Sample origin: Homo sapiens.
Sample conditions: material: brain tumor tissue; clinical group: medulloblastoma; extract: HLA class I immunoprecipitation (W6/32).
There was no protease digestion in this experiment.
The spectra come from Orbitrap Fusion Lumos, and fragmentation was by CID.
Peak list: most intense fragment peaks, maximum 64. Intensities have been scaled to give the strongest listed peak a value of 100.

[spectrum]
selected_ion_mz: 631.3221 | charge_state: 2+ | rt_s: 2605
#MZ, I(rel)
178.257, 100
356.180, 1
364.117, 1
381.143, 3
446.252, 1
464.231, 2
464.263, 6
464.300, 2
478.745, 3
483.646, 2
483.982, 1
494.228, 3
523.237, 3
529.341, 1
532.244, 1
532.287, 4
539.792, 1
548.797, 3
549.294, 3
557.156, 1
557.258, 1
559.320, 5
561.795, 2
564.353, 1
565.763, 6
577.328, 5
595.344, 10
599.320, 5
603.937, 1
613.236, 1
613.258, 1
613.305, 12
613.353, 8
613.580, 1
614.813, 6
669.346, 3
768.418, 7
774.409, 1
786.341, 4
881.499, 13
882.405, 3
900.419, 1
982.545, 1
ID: IRFDHVITNM(+15.99) 99%
Elemental formula: C55H88N16O16S | Matched intensity: 20% | Backbone bonds with an ion: 6 of 9 | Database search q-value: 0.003 | Source protein: Complement C1q subcomponent subunit B (C1QB, P02746) | Location: 140-149 | Measured neutral mass: 1260.630 Da | Stretches of unproven order: I1-D4
Peaks accounted for: 881.499 b7 | 768.418 b6 | 599.320 parent-CH4SO++ | 532.287 b4 | 381.143 y3 | 549.294 b9++ iso1 | 548.797 b9++ | 669.346 b5 | 494.228 y4 | 982.545 b8 | 364.117 y3-NH3 | 539.792 b9-H2O++